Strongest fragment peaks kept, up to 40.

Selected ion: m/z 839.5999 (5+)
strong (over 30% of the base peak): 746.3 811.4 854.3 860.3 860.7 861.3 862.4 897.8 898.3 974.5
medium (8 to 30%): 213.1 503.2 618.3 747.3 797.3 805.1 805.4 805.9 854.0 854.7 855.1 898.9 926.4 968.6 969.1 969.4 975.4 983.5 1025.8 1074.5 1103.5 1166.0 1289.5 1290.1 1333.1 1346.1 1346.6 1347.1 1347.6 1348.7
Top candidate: EQGLRDIASTPHELYRNDYATM[+15.9949]LPDSTEIDQDTINR
Reliability: 90%
Elemental formula: C176H277N51O66S | Calculated mass: 4192.9607 Da | Mass error: +0.6 ppm | Intensity explained: 54% | Bonds covered: 9 of 35 | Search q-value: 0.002 | Species: Homo sapiens | Neutral mass: 4192.963 Da
Peak annotations: 503.2 y4; 618.3 y5; 746.3 y6; 747.3 y6 13C; 811.4 b21^3; 860.3 b22^3; 861.3 y7; 862.4 y7 13C; 897.8 b23^3; 968.6 y17^2 or b25^3; 974.5 y8; 975.4 y8 13C; 1103.5 y9; 1166.0 b20^2 or y30^3; 1290.1 b22^2; 1346.6 b23^2

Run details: Species of origin: Homo sapiens. Conditions of this sample: clinical group: ovarian surgery patients. Protein cleavage by trypsin. Which instrument and fragmentation? Orbitrap Eclipse and HCD. Fragments were measured at unit resolution, so match them within 0.5 m/z.